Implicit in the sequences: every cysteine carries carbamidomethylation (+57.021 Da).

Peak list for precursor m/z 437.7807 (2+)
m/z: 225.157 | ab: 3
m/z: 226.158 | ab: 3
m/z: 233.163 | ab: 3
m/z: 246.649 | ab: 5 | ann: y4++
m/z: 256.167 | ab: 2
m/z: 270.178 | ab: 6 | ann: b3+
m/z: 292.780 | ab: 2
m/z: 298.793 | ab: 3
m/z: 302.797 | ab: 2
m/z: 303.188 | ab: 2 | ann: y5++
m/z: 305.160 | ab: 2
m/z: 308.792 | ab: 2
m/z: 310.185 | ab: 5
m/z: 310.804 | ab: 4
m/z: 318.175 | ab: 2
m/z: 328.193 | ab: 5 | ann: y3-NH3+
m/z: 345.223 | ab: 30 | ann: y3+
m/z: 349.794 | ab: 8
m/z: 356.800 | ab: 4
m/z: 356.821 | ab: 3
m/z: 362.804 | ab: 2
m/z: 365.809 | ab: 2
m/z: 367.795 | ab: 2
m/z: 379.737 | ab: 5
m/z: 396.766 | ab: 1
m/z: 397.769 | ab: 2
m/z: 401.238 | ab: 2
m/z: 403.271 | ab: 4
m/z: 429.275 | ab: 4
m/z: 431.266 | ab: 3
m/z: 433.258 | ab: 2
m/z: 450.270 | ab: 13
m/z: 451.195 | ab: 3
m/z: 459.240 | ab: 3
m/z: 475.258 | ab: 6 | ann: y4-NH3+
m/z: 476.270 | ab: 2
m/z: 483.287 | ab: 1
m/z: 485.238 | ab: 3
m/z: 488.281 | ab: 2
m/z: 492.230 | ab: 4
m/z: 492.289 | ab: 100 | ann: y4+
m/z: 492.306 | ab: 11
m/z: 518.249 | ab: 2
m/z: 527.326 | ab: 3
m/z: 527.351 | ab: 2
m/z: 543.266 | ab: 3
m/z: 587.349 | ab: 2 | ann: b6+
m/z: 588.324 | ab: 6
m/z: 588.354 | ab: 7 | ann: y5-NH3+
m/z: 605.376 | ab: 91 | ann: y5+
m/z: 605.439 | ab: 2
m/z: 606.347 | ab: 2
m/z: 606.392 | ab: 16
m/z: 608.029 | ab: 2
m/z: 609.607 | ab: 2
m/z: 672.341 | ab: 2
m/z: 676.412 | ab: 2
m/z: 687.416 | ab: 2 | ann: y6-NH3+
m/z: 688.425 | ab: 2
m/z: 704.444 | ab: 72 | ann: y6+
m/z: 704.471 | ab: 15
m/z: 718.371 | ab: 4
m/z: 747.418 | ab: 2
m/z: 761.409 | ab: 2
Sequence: GLVIFGLR (firm, 98%)
PTMs: none
Elemental formula: C42H71N11O9
Theoretical neutral mass: 873.5436 Da
Precursor mass error: +3.7 ppm
Bond coverage: 5 of 7
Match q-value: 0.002
Cleavage: one end was not made by the enzyme
Order not shown by the fragments: G1-L2, L7-R8

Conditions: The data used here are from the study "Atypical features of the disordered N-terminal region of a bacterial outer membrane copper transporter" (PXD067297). Organism: Caulobacter vibrioides NA1000. Caulobacter vibrioides strains with mutated or truncated PcoB (outer membrane copper transporter) and PcoA were compared by proteomics of periplasmic/outer membrane fractions. The study asks how the PcoB N-terminal domain affects PcoA and PcoB abundance and stability. Sample conditions: strain: NA1000; medium: PYE. For digestion, trypsin was used. The instrument was timsTOF Pro.